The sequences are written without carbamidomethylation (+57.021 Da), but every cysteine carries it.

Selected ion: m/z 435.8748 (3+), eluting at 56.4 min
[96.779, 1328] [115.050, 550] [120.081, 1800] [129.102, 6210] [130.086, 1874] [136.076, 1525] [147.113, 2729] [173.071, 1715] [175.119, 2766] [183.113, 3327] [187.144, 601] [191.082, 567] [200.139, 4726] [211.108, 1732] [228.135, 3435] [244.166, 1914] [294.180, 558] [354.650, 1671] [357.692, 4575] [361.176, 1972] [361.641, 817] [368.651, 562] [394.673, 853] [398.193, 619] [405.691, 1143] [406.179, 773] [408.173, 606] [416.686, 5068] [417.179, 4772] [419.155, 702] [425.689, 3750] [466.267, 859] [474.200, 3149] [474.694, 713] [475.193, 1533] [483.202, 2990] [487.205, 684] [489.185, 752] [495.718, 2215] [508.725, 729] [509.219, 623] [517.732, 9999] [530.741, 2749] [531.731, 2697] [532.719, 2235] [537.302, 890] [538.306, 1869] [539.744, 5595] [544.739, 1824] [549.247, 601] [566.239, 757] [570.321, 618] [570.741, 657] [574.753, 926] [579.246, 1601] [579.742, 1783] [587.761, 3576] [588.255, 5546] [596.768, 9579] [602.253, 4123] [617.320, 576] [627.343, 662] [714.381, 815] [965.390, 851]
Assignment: LNIDQNPGTAPK + a calcium ion in place of two protons (+37.947 Da) (site open) (high, 90%)
Source protein: Thioredoxin 1 (trxA, P0AA27); Protein positions: 59-70
Ions assigned:
  129.102 y1-H2O
  130.086 y1-NH3
  147.113 y1
  200.139 a2
  211.108 b2-NH3
  228.135 b2
  244.166 y2
  474.200 y9-H2O++
  474.694 y9-NH3++
  483.202 y9++
  530.741 y10-H2O++
  539.744 y10++
  570.321 y6
  587.761 y11-H2O++
  588.255 y11-NH3++
  596.768 y11++
  965.390 y9

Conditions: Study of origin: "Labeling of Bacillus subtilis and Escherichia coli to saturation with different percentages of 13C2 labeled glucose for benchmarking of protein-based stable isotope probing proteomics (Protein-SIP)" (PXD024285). The study's record names Escherichia coli and Bacillus subtilis subsp. subtilis 6051-HGW. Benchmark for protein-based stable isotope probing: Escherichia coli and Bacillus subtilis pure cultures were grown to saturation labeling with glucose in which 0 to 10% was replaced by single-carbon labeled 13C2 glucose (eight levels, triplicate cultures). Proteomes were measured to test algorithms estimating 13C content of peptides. Conditions of this sample: strain: K12; material: cells; medium: M9 minimal medium with glucose; treatment: glucose-2-13C labeling; dose: 0% 13C2 glucose (natural abundance). Peptides were generated by digestion with trypsin. Recorded with HCD fragmentation (instrument: Q Exactive Plus).